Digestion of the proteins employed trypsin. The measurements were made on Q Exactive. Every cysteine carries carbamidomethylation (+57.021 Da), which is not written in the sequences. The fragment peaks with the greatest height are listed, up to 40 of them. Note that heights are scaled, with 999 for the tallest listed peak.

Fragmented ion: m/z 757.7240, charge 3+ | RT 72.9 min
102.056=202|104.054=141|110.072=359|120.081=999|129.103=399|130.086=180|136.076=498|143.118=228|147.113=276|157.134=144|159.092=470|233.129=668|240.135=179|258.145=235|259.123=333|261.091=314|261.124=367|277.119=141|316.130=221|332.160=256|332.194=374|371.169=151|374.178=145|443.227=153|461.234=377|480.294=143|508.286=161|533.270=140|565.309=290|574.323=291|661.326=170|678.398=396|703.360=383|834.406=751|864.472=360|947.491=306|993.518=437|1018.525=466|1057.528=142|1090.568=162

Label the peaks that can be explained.
- 102.056: immonium E
- 104.054: immonium M
- 110.072: immonium H
- 129.103: y1-H2O
- 130.086: y1-NH3
- 136.076: immonium Y
- 147.113: y1
- 159.092: immonium W
- 233.129: PY-CO internal
- 240.135: b3-H2O
- 258.145: b3
- 261.091: ME internal
- 261.124: PY internal
- 316.130: WE internal
- 332.160: PYA internal
- 332.194: y3
- 374.178: IME internal
- 443.227: y4-H2O
- 461.234: y4
- 480.294: a5
- 508.286: b5
- 565.309: b6
- 574.323: y5
- 678.398: b7
- 703.360: y6
- 834.406: y7
- 864.472: b8
- 947.491: y8
- 993.518: b9
- 1018.525: y9
- 1090.568: b10

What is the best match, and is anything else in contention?
GSILHGLWEPYAIMEIEGQK 99%

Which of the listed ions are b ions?
b3, b5, b6, b7, b8, b9 and b10.

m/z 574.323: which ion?
m/z 574.323: y5, the last 5 residues (IEGQK), charge 1+.